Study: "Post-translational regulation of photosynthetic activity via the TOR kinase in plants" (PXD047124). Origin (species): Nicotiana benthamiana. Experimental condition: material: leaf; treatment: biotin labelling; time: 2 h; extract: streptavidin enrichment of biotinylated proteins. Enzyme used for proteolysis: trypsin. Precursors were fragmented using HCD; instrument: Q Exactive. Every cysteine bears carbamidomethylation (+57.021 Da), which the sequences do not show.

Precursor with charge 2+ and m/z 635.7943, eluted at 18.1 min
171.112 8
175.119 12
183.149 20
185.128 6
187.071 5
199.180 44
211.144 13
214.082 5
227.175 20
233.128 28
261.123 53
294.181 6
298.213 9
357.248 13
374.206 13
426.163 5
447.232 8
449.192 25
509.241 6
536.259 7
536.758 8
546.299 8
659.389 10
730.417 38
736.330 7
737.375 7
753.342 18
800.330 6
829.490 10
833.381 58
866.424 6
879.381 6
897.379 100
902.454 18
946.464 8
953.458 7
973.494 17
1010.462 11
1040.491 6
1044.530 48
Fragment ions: a2 233.13, b2 261.12, b3 374.21, y8++ 449.19, y7-CH4SO 736.33, y7 800.33, y8-CH4SO 833.38, y8 897.38, y9-CH4SO 946.46, y9 1010.46
Ranking:
- YPIPSTM[Oxidation]CTGK: 0.90
Modified residues: oxidation on M7; Formula: C54H87N13O18S2; Mass error: +0.6 ppm; Cleavages seen: 3 of 10; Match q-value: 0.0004; Observed mass: 1269.574 Da
Another precursor seems to contribute: IIAAGDSQSAPLK/2 at m/z 635.85, with b2 227.18, b3 298.21, y3 357.25, y9 902.45, y10 973.49, y11 1044.53